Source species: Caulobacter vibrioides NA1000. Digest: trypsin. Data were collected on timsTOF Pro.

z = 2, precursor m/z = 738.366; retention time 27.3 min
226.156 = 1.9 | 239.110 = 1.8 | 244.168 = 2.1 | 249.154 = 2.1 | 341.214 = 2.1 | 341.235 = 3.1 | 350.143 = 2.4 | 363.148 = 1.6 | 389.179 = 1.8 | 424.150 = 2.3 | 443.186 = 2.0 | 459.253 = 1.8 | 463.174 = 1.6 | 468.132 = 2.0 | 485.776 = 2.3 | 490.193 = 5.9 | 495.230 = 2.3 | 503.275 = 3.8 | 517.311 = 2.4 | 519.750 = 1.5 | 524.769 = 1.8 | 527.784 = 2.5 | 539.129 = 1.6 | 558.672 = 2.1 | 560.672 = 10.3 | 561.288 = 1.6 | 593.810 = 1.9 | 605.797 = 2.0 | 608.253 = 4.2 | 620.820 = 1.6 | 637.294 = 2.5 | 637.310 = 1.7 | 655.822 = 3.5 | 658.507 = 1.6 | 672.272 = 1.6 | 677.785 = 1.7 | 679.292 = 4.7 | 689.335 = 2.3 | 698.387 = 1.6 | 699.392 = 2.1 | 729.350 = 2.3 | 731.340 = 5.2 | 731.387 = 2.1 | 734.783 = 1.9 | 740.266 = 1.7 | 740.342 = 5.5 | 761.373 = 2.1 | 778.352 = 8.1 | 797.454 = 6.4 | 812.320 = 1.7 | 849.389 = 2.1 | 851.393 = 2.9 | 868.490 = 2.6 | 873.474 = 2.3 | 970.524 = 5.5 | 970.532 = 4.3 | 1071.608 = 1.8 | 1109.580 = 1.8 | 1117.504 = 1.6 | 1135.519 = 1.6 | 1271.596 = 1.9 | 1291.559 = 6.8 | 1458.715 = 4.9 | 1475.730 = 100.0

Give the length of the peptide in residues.
Length: 14 residues.

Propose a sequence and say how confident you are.
[Gln->pyro-Glu]-QLMDHAVAGTQPPK
Estimated confidence: secure
Close rivals: -

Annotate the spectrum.
y2	244.168
y3	341.214
y7	698.387
y8	797.454
y9	868.490
y10^2	503.275
b5	608.253
b6	679.292
b7	778.352
b8	849.389
b11	1135.519
y2-H2O	226.156
b10-H2O^2	495.230
b11-H2O	1117.504
p-H2O^2	729.350
p	1475.730